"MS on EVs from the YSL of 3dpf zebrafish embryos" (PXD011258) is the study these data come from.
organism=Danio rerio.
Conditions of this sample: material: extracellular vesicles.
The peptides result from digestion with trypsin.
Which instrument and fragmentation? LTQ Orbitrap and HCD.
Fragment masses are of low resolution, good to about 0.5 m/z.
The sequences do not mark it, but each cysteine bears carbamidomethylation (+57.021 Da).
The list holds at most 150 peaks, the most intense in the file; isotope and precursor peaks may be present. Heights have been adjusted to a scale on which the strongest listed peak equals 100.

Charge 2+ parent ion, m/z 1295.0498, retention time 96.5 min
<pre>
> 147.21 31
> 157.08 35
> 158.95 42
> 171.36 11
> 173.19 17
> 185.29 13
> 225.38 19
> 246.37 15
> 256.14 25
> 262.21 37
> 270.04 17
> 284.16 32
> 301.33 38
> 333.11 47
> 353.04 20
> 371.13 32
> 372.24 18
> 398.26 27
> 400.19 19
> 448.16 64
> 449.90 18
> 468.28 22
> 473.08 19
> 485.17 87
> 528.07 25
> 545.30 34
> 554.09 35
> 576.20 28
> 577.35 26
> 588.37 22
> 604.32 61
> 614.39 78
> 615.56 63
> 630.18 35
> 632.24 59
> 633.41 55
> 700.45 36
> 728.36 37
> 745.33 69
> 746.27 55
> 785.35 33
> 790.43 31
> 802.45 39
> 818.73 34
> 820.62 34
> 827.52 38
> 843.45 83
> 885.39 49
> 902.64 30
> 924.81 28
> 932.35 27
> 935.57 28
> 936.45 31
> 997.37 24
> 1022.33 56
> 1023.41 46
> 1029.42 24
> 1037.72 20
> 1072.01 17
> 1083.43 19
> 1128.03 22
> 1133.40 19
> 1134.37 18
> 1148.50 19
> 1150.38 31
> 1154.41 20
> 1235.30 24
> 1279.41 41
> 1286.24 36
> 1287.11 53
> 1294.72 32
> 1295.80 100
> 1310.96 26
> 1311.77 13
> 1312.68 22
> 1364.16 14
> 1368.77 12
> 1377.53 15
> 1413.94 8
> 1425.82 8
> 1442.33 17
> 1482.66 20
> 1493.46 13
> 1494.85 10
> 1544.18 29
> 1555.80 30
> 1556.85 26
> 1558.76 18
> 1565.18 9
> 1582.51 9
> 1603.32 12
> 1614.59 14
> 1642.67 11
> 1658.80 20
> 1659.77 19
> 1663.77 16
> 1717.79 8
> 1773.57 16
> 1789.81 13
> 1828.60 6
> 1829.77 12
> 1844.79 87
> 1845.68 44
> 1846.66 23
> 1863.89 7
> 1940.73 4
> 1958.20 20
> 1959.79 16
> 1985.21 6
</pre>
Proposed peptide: SPWNFLGEDTYEQSDEDQDSVK (firm, 99%)
PTMs: none | Precursor error: +0.9 ppm | Bond coverage: 17 of 21 | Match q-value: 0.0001 | Source protein: Putative lipid scramblase CLPTM1 (clptm1, Q6DEL2) | Position in protein: 323-344 | Protein's organism: Danio rerio
Assigned peaks: 147.21 is y1, 246.37 is y2, 333.11 is y3, 448.16 is y4, 576.20 is y5, 935.57 is y8, 1022.33 is y9, 1150.38 is y10, 1279.41 is y11, 1442.33 is y12, 1658.80 is y14, 1844.79 is y16, 185.29 is b2, 371.13 is b3, 485.17 is b4, 632.24 is b5, 745.33 is b6, 802.45 is b7, 1133.40 is y10-NH3, 1940.73 is y17-NH3, 353.04 is b3-H2O, 468.28 is b4-NH3, 728.36 is b6-NH3, 785.35 is b7-NH3, 1029.42 is b9-NH3, 157.08 is a2, 1286.24 is prec-H2O²⁺, 158.95 is W immonium, 1023.41 is y9 M+1, 1659.77 is y14 M+1, 1845.68 is y16 M+1